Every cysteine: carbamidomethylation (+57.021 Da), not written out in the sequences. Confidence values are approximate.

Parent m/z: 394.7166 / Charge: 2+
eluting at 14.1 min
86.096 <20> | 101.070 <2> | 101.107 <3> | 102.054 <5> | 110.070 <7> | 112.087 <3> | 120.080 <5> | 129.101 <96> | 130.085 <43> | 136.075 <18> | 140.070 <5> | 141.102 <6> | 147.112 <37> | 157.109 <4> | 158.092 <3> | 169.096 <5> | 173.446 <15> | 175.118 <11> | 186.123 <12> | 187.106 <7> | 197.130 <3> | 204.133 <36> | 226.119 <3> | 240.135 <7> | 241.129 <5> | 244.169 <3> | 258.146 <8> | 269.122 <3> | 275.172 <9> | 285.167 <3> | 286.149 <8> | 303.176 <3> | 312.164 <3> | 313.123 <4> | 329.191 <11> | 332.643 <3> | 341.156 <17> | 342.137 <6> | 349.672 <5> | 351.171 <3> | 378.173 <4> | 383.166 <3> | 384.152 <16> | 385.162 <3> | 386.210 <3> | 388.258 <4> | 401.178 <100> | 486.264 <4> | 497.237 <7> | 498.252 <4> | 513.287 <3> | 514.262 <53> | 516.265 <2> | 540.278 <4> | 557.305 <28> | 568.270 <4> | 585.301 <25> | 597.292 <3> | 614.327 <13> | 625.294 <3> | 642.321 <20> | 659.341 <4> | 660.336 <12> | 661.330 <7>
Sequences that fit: {"REDLAGK": "confident"}
Formula: C32H57N11O12
Theoretical neutral mass: 787.4188 Da
Share of listed intensity explained: 74%
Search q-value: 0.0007
From protein: ABC transporter, solute-binding protein (HMPREF0397_0121, D5RA86)
Protein positions: 168-174
Organism: Fusobacterium nucleatum
Stretches of unproven order: R1-E2
Matched peaks: 86.096 Imm-L/I; 101.107 Imm-K; 102.054 Imm-E; 112.087 Imm-R-NH3; 129.101 y1-H2O+; 130.085 y1-NH3+; 147.112 y1+; 186.123 y2-H2O+; 187.106 y2-NH3+; 204.133 y2+; 258.146 y3-NH3+; 269.122 b2-NH3+; 275.172 y3+; 286.149 b2+; 383.166 b3-H2O+; 384.152 b3-NH3+; 386.210 p-NH3++; 388.258 y4+; 401.178 b3+; 486.264 y5-NH3+; 497.237 b4-NH3+; 514.262 b4+; 557.305 a5+; 568.270 b5-NH3+; 585.301 b5+; 614.327 y6-H2O+; 625.294 b6-NH3+; 642.321 b6+

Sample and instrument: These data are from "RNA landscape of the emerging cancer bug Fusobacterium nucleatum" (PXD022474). The material is from Fusobacterium nucleatum subsp. nucleatum ATCC 23726. Protease used: trypsin. Fragmentation was carried out by HCD, with Orbitrap Fusion as the instrument.